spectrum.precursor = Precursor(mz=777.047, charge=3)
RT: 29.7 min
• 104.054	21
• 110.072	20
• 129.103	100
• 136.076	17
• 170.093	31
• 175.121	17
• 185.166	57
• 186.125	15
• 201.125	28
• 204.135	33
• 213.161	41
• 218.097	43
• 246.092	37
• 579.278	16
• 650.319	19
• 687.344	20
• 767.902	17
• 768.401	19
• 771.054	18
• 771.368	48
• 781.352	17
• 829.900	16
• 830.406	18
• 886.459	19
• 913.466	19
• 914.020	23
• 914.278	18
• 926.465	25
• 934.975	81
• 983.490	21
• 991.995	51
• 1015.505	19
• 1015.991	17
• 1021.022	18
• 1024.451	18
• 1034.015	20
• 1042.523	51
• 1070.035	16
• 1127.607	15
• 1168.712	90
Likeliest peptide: NMTNPISGQTLIESSVASGTVGK + a potassium ion in place of a proton (+37.956 Da) (site open) (prob. 40%)
Precursor neutral mass: 2328.119 Da
Marked peaks:
• 104.054	21 = imm M
• 110.072	20 = none
• 129.103	100 = y1-H2O
• 136.076	17 = none
• 170.093	31 = none
• 175.121	17 = none
• 185.166	57 = none
• 186.125	15 = y2-H2O
• 201.125	28 = none
• 204.135	33 = y2
• 213.161	41 = none
• 218.097	43 = a2
• 246.092	37 = b2
• 579.278	16 = none
• 650.319	19 = none
• 687.344	20 = none
• 767.902	17 = none
• 768.401	19 = none
• 771.054	18 = parent-H2O 3+
• 771.368	48 = parent-NH3 3+
• 781.352	17 = none
• 829.900	16 = y17 2+
• 830.406	18 = y17 2+ isotope
• 886.459	19 = y18 2+
• 913.466	19 = none
• 914.020	23 = none
• 914.278	18 = none
• 926.465	25 = y19-NH3 2+
• 934.975	81 = y19 2+
• 983.490	21 = y20-NH3 2+
• 991.995	51 = y20 2+
• 1015.505	19 = none
• 1015.991	17 = none
• 1021.022	18 = none
• 1024.451	18 = none
• 1034.015	20 = y21-NH3 2+
• 1042.523	51 = y21 2+
• 1070.035	16 = none
• 1127.607	15 = none
• 1168.712	90 = none

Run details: Sampled organism(s): Acididesulfobacillus acetoxydans. The sample: strain: DSM 29876; material: cells; medium: anoxic basal medium with glycerol and yeast extract; time: mid-exponential phase; treatment: nitrate as electron acceptor (20 mM nitrate). Cleaved with trypsin. The peptide ions were fragmented by HCD; the mass spectrometer was Orbitrap Exploris 480.